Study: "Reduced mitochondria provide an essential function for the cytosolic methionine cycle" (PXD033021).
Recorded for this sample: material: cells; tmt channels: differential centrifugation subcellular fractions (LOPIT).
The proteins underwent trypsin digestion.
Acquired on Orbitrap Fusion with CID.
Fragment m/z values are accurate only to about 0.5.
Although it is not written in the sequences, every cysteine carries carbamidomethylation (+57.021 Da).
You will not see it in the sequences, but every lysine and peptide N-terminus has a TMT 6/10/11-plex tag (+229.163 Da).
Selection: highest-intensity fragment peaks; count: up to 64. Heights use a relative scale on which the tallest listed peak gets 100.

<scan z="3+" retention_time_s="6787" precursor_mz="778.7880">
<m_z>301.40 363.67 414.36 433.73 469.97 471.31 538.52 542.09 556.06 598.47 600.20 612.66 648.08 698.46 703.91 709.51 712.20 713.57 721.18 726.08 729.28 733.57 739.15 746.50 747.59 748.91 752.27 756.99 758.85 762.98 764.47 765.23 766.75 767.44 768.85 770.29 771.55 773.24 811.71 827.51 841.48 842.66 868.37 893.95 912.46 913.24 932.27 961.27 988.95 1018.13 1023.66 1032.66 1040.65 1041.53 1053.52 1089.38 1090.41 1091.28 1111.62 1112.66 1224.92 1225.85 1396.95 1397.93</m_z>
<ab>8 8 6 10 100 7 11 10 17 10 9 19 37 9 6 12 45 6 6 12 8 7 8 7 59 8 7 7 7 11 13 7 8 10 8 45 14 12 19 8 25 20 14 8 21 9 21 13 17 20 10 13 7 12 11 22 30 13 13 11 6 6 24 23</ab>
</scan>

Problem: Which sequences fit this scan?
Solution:
* AIGVRPDTAIAQAAGLQLSPR (confidence 0.99)

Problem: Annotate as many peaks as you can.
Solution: 600.20 y5, 713.57 y6, 770.29 y7, 841.48 y8, 912.46 y9, 1040.65 y10, 1111.62 y11, 1224.92 y12, 1396.95 y14, 961.27 y19++, 301.40 b1, 414.36 b2, 471.31 b3, 363.67 b5++, 469.97 b7++, 556.06 b9++, 648.08 b11++, 712.20 b12++, 747.59 b13++, 811.71 b15++, 868.37 b16++, 932.27 b17++, 988.95 b18++, 709.51 b5-NH3, 612.66 b10++ or y12++, 1112.66 y11 13C, 1225.85 y12 13C, 1397.93 y14 13C

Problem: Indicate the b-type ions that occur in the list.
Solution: b1, b2, b3, b5, b7, b9, b11, b12, b13, b15, b16, b17 and b18.

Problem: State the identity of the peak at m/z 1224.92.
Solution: Ion: y12. m/z: 1224.92. Corresponds to the last 12 residues (IAQAAGLQLSPR), charge 1+.

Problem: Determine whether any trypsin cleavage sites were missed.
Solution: No missed sites.

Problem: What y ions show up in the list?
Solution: y5, y6, y7, y8, y9, y10, y11, y12, y14 and y19.